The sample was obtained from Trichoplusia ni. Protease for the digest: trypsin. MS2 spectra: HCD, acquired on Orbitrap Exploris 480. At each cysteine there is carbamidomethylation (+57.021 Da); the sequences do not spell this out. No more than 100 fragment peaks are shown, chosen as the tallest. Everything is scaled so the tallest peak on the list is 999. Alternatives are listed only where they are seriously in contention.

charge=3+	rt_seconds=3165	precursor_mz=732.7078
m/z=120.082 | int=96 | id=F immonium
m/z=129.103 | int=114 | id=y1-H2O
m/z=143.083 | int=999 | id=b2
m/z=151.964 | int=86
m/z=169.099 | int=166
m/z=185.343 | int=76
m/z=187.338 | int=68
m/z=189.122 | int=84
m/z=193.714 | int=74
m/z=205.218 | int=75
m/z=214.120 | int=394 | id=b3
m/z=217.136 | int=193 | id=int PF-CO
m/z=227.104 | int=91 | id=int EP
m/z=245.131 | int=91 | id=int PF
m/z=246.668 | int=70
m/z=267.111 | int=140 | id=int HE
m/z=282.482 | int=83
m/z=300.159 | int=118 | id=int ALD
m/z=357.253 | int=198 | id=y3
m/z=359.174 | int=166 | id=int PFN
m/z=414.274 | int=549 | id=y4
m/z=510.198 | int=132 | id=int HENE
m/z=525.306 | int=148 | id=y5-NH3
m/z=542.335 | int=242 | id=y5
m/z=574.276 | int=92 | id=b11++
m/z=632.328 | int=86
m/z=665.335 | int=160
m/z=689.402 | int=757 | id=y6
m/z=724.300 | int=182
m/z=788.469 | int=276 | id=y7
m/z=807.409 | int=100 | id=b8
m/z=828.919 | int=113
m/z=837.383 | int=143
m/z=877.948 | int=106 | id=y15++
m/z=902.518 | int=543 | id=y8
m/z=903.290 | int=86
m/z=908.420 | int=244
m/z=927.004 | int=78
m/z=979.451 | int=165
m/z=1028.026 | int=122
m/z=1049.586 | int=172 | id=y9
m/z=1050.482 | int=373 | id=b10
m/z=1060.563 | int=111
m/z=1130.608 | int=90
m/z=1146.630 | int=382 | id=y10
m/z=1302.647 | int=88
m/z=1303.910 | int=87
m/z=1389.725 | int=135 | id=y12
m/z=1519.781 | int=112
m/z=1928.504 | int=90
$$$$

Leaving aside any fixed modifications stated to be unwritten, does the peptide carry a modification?
None.

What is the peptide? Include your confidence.
1. AAALDVHENEPFNVFQGPLK: confident, 99%

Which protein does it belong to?
C-terminal-binding protein (LOC113507175, A0A7E5WZE8), residues 287 to 306.

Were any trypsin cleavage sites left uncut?
Zero missed sites.